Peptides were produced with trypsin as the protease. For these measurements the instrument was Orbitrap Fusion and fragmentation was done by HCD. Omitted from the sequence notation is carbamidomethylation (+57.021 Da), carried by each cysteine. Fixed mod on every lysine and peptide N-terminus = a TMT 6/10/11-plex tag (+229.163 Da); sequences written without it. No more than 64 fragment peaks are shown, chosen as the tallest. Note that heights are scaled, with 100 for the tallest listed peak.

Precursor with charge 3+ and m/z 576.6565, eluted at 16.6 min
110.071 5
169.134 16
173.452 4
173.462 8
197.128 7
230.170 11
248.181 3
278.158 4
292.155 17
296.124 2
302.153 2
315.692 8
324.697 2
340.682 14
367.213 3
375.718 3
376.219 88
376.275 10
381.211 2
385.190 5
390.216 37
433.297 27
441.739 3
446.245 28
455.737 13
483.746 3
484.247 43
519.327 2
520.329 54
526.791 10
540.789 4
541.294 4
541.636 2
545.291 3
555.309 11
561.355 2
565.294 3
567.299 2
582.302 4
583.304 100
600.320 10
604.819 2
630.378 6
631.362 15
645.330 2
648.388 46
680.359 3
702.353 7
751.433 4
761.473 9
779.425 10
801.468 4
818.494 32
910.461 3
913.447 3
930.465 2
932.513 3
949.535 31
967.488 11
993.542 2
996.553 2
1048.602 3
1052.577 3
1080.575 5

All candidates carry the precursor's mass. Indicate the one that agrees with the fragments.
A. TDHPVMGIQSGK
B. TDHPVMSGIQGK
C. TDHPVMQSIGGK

TDHPVMGIQSGK, candidate A. Matching b and y ions: 23 for A, 15 for B and 14 for C.

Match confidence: very strong, 99%
Fragment assignments:
110.071: Imm-H
169.134: PV-CO internal
197.128: PV internal
230.170: tag ion
292.155: b3^2+
302.153: MGI internal
315.692: y4-H2O^2+
324.697: y4^2+
340.682: b4^2+
376.275: y1
381.211: b5-H2O^2+
385.190: PVMG internal
390.216: b5^2+
433.297: y2
446.245: b2
455.737: b6^2+
484.247: b7^2+
520.329: y3
540.789: b8^2+
541.294: b8^2+ 13C
555.309: a3
565.294: b3-H2O
583.304: b3
604.819: b9^2+
630.378: y4-H2O
631.362: y4-NH3
648.388: y4
680.359: b4
751.433: a5
761.473: y5
779.425: b5
801.468: y6-NH3
818.494: y6
910.461: b6
932.513: y7-NH3
949.535: y7
967.488: b7
1048.602: y8
1052.577: a8
1080.575: b8